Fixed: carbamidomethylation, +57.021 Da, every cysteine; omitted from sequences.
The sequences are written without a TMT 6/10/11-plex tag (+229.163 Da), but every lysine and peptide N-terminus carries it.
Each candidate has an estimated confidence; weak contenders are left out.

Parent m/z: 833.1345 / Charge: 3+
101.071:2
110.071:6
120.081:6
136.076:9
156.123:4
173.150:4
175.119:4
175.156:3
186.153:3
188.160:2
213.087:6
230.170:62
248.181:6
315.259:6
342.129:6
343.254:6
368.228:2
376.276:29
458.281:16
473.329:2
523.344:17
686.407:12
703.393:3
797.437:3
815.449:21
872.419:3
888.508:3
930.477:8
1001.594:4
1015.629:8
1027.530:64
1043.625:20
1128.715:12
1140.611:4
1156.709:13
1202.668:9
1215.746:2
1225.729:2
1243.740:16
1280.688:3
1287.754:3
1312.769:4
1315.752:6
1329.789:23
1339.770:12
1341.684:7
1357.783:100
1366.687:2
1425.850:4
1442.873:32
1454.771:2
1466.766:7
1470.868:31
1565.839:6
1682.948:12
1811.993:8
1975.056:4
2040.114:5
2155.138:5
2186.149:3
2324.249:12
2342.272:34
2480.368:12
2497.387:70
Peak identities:
  120.081 imm F
  136.076 imm Y
  213.087 int. PD
  230.170 whole tag
  315.259 a1
  342.129 int. PDE
  343.254 b1
  376.276 y1
  458.281 b2
  523.344 y2
  686.407 y3
  797.437 y4-H2O
  815.449 y4
  930.477 y5
  1015.629 a5
  1027.530 y6
  1043.625 b5
  1128.715 a6
  1140.611 y7
  1156.709 b6
  1215.746 a7
  1225.729 b7-H2O
  1243.740 b7
  1329.789 a8
  1339.770 b8-H2O
  1341.684 y9
  1357.783 b8
  1442.873 a9
  1454.771 y10
  1470.868 b9
  1682.948 b11
  1811.993 b12
  1975.056 b13
  2040.114 y13
  2155.138 y14
  2497.387 prec
Rank 1: LDNNKISNIPDEYFK
Certainty: near certain
Precursor mass error: -0.6 ppm; Matched intensity: 81%; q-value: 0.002; Stretches of unproven order: N3-K5

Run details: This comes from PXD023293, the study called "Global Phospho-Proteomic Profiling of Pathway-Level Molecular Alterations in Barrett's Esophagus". Taxonomy: Homo sapiens. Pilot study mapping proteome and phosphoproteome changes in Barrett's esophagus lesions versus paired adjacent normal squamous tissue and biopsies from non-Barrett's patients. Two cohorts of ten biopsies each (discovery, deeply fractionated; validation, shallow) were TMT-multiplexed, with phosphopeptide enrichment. Experimental condition: material: esophageal biopsy; multiplexed: Barrett's esophagus, paired adjacent normal and non-Barrett's control biopsies. Digested with trypsin. Analysis was carried out on Q Exactive HF-X. Fragment peaks have been charge-reduced to 1+ wherever their charge could be determined.